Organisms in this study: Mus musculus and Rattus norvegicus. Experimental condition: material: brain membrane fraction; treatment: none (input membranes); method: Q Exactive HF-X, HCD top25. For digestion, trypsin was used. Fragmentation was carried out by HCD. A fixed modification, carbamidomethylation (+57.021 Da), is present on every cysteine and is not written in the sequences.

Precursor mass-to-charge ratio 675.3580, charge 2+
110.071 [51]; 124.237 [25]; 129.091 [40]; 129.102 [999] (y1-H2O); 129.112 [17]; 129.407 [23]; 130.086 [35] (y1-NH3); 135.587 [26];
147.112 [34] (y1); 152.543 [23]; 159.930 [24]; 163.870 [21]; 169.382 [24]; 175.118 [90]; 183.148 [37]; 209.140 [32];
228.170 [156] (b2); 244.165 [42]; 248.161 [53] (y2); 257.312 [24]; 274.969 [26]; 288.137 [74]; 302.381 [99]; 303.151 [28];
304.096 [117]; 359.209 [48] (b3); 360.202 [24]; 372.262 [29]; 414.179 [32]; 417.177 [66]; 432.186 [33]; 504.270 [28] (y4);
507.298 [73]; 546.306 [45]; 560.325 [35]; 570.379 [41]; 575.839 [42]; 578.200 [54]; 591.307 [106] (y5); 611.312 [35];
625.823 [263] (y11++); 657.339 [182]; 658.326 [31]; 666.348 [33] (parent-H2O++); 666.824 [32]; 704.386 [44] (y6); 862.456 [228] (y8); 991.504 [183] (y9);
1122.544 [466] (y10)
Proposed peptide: VKMEGTISQQTK
Confidence: 0.99
Modified residues: none; Calculated mass: 1348.7021 Da; Precursor error: -0.4 ppm